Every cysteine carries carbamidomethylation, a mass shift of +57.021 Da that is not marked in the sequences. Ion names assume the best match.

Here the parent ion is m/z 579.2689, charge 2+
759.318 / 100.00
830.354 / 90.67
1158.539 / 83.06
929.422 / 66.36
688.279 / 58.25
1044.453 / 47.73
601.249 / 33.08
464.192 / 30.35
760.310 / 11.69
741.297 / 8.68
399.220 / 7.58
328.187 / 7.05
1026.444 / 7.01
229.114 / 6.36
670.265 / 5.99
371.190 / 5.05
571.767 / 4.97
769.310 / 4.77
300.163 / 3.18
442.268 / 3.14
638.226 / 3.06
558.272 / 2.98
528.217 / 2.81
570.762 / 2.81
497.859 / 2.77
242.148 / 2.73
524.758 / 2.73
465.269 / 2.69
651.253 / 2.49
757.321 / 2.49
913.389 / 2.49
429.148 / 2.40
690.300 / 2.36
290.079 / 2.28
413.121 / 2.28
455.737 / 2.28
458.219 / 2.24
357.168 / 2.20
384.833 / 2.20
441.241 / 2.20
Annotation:
229.114 → b2
242.148 → VAA internal
290.079 → CE internal
328.187 → b3
399.220 → b4
464.192 → y3
570.762 → precursor-17^2
601.249 → y4
670.265 → y5-18
688.279 → y5
741.297 → y6-18
759.318 → y6
830.354 → y7
929.422 → y8
1026.444 → y9-18
1044.453 → y9
Proposed peptides:
#1 LDVAASHCER (confident, 99%)
Modified residues: only the fixed ones
Elemental formula: C46H76N16O17S
Theoretical neutral mass: 1156.5295 Da
Precursor error: -5.4 ppm
Share of listed intensity explained: 75%
Backbone bonds with an ion: 7 of 9
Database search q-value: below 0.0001
Order not shown by the fragments: C8-R10

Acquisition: The material is from Caulobacter vibrioides NA1000. The sample: strain: NA1000; medium: PYE. The protease here was trypsin. The spectra were recorded on timsTOF Pro.